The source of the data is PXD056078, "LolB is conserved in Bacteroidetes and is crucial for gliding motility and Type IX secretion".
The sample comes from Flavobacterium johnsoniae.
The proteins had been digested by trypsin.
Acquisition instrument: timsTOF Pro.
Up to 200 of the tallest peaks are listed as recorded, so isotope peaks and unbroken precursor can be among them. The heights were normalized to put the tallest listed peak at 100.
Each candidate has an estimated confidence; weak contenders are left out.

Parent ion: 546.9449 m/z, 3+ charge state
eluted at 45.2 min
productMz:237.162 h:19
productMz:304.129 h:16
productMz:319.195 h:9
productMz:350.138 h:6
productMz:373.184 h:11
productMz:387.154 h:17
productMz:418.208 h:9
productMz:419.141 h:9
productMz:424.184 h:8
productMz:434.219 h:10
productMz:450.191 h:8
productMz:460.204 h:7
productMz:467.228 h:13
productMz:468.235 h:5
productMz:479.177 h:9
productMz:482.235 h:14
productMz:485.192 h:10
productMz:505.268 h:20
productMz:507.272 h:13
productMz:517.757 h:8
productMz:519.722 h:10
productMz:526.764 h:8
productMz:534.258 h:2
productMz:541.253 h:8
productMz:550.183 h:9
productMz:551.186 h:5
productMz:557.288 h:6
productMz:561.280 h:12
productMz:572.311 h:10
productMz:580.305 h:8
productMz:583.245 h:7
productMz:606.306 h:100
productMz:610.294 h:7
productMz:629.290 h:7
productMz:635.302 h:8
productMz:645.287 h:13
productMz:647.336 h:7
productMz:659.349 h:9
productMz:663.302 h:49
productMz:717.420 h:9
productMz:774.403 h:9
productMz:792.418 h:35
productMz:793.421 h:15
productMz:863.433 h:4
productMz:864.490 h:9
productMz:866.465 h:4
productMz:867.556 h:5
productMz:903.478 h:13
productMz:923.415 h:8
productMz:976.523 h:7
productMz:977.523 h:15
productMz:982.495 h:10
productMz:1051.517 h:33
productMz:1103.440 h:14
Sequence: AEYDAILASVTDATAK
ID confidence: fairly high, 90%
Lower-ranked matches: none
Mods: none; Molecular formula: C71H115N17O27; Theoretical neutral mass: 1637.8148 Da; Precursor error: -1.2 ppm; Bond coverage: 7 of 15; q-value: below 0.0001; From protein: Substrate import-associated zinc metallohydrolase lipoprotein (SAMN05444388_11093, A0A1M5SS23); Protein positions: 234-249; Neutral mass: 1637.813 Da
Labelled peaks:
mz,ion
319.20,y3
505.27,y5
606.31,y6
792.42,y8
863.43,y9
976.52,y10
479.18,b4
663.30,b6
774.40,y8-H2O
572.31,y12-NH3^2
645.29,b6-H2O
635.30,a6
793.42,y8 13C